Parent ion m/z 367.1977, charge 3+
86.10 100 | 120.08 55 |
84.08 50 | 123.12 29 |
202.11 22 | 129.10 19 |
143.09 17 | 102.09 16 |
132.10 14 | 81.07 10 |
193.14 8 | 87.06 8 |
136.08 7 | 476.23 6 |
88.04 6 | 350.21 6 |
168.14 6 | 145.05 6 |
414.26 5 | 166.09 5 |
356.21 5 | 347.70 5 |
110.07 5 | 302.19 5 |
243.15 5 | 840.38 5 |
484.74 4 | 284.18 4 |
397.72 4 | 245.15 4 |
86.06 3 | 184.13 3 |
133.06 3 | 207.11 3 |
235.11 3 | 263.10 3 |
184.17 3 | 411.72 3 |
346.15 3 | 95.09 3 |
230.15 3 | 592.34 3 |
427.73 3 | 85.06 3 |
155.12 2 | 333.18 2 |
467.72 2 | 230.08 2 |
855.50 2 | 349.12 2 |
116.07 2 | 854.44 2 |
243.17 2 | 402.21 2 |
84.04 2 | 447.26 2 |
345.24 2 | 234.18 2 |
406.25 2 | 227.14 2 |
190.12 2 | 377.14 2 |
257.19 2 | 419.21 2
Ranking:
#1 KTKSFFDNI (0.98)
Mods: none
Monoisotopic mass: 1098.5710 Da
Intensity explained: 49%
Bonds covered: 4 of 8
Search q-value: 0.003
Source protein: Protein LSM14 homolog A (LSM14A, Q8ND56)
Position in protein: 365-373
Order taken from the database: K1-T2, K3-F5, F6-D7
Fragment ions: 86.10 -> imm L/I, 120.08 -> imm F, 84.08 -> imm K-NH3, 132.10 -> y1, 87.06 -> imm N, 476.23 -> b8-NH3^2+, 88.04 -> imm D, 484.74 -> b8^2+, 230.15 -> b2, 592.34 -> b5, 427.73 -> b7^2+, 854.44 -> b7, 377.14 -> int. FDN, 419.21 -> b7-NH3^2+

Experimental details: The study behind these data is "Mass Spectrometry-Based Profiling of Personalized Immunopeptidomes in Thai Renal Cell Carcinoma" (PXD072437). Taxon: Homo sapiens. Recorded for this sample: material: kidney tumour tissue; clinical group: renal cell carcinoma; extract: HLA class I immunopeptides (W6/32 immunoprecipitation); fraction: 5. The peptides were not produced by a protease digestion step. Note that the instrument was Q Exactive HF.